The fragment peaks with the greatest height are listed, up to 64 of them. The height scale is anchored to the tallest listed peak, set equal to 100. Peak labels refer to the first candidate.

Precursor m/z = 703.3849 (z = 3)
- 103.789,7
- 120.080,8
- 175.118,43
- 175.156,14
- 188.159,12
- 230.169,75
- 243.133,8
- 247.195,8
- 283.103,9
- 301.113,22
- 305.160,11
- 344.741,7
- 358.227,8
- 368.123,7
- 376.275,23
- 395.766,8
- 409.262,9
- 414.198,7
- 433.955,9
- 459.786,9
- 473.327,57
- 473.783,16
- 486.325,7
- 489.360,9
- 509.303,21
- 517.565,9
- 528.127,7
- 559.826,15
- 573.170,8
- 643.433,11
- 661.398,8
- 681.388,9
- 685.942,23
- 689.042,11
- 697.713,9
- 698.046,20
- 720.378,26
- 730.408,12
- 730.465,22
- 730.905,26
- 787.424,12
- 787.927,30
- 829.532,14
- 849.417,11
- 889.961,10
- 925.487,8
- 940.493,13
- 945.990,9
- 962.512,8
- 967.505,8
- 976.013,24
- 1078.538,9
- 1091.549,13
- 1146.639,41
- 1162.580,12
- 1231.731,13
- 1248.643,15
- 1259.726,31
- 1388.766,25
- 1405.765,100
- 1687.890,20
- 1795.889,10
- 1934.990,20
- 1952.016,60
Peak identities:
120.080  F immonium
175.118  y1
230.169  whole tag
305.160  y2-NH3
344.741  b2++
409.262  b3++
473.783  b4++
509.303  b5++
697.713  precursor-NH3+++
698.046  precursor-NH3+++ isotope
720.378  y6
730.408  b9++
787.424  b10++
849.417  y7
962.512  y8
967.505  b13++
1091.549  y9
1146.639  b6
1162.580  y10
1231.731  a7
1259.726  b7
1388.766  b8
1687.890  b11
Possible peptides:
- (tmt)-TK(tmt)EEAELEANNVFR: 0.99
Modified residues: a TMT 6/10/11-plex tag on the N-terminus and a TMT 6/10/11-plex tag on K2 | Chemical formula: C86[13C]8H152N22[15N]2O30 | Intensity explained: 39% | Backbone bonds with an ion: 11 of 13 | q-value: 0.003 | Source protein: UMP-CMP kinase 2, mitochondrial (Cmpk2, Q3U5Q7) | Position in protein: 394-407 | Organism: Mus musculus | Neutral mass: 2107.133 Da | Residues the ladder does not order: T1-K2, V12-F13

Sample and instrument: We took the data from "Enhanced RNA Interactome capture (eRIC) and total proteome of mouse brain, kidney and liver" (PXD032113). The material is from Mus musculus. Experimental condition: strain: C57BL/6J; genotype: wild type. Proteins were digested with trypsin. Analysis was carried out on Orbitrap Fusion Lumos.